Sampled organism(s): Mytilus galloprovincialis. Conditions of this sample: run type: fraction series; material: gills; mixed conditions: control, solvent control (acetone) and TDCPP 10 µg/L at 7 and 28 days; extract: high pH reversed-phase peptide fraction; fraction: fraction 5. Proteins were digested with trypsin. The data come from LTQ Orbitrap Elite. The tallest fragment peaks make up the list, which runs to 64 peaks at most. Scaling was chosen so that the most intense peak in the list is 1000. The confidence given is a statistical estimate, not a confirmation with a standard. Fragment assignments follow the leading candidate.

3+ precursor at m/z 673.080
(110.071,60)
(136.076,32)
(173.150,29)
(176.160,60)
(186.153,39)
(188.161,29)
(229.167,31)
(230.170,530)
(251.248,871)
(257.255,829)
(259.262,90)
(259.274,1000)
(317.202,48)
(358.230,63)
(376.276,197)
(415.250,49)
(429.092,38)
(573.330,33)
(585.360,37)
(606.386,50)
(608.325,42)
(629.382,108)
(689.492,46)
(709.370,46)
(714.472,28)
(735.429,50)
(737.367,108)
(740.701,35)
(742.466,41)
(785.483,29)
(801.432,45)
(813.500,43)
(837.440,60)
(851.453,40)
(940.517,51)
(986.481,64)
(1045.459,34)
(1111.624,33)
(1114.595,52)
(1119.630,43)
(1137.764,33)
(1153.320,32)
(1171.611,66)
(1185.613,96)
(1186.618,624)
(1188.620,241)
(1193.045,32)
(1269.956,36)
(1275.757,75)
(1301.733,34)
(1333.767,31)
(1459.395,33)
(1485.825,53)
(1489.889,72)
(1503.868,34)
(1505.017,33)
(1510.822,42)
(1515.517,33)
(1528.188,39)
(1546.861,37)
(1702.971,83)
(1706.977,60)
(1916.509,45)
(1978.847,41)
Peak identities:
230.17	tag ion
358.23	b1
376.28	y1
415.25	b2
629.38	b4
714.47	a5
742.47	b5
813.50	b6
1171.61	b9
1275.76	y7
1489.89	y9
Suggested sequence: (tmt)-QGITIANEDLK(tmt)K(tmt)
Probability: 90%
Could also be: none in contention
Modifications: a TMT 6/10/11-plex tag on the N-terminus, a TMT 6/10/11-plex tag on K11 and a TMT 6/10/11-plex tag on K12
Precursor neutral mass: 2016.218 Da
Stretches of unproven order: N7-D9, L10-K11
Probable second peptide in the scan: (tmt)-SSGFEVMK(tmt), 2+, precursor 671.88. Ions: y3 606.39, b4 608.33, y4 735.43, b5 737.37